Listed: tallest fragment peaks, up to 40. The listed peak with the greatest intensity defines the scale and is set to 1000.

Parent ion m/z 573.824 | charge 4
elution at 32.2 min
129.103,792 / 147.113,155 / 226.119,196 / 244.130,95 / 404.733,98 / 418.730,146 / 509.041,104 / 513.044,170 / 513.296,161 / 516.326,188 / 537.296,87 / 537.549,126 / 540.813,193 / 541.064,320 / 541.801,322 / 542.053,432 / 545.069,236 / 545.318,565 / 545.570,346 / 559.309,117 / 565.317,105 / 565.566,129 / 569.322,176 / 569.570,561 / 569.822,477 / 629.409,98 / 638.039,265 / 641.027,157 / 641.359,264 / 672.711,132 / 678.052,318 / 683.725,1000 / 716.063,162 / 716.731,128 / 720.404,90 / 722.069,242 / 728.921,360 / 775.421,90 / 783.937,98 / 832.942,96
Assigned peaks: 147.113 y1 +K | 516.326 y5 | 629.409 y6 +L | 728.921 y13++ | 638.039 y16+++ +RWL | 683.725 y17+++ +H | 513.044 y17++++ | 545.069 y18++++ +K | 244.130 b2 +DK | 418.730 b6++ | 775.421 b12++ | 716.063 b18+++ | 129.103 y1-H2O | 720.404 y13-NH3++ | 226.119 b2-H2O | 569.322 precursor-H2O++++ | 569.570 precursor-NH3++++ | 513.296 y17++++ iso1 | 545.318 y18++++ iso1 | 545.570 y18++++ iso2 | 569.822 precursor-NH3++++ iso1
What it could be:
1. DKHRWLAKRTQENLARAAK: strong
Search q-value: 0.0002
Species: Trichoplusia ni

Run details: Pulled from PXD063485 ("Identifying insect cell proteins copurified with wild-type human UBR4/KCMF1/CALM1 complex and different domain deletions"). The origin of the sample is Trichoplusia ni. Recorded for this sample: strain: High Five cells; material: purified recombinant human UBR4/KCMF1/CALM1 complex with copurified insect proteins; extract: HisTrap affinity and size-exclusion purification. The proteins underwent Asp-N digestion. MS instrument: Orbitrap Exploris 480 | fragmentation: HCD.